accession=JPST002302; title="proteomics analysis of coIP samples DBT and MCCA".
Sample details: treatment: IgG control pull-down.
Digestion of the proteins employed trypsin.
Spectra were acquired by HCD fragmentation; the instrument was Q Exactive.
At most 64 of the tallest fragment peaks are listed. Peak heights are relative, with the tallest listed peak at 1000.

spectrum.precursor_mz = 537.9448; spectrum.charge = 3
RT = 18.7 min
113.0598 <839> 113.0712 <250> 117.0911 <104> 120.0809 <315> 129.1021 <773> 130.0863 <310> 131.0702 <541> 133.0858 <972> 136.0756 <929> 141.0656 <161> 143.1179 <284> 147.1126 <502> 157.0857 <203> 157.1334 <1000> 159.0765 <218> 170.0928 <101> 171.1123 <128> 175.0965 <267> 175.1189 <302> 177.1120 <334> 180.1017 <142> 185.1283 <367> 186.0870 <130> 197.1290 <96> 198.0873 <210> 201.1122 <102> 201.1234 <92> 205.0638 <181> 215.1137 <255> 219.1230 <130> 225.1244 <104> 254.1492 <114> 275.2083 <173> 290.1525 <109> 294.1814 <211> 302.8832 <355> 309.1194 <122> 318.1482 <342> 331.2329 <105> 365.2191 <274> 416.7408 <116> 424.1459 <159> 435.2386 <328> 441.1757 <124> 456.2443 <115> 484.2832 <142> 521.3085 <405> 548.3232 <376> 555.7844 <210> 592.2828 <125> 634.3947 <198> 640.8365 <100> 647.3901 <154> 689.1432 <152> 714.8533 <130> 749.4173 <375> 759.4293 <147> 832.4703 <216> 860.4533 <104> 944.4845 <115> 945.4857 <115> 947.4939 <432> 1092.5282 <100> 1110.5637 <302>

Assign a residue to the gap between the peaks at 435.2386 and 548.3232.
Observed difference: 113.0846. Matching residue: leucine or isoleucine (L/I). Residue mass: 113.0841.

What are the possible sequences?
ALM(ox)GLYN(deam)GQVLC(cam)KK
ID confidence: near certain
Runners-up: none

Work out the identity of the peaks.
{"129.1021": "y1-H2O", "130.0863": "y1-NH3", "136.0756": "imm(Y)", "147.1126": "y1", "157.1334": "a2", "185.1283": "b2", "275.2083": "y2", "318.1482": "internal LM(ox)G", "416.7408": "y7 2+", "435.2386": "y3", "548.3232": "y4", "555.7844": "y9 2+", "640.8365": "y11 2+", "647.3901": "y5", "832.4703": "y7", "947.4939": "y8", "1110.5637": "y9"}

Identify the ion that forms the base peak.
m/z 157.1334 is a2: the first 2 residues (AL), charge 1+, minus CO.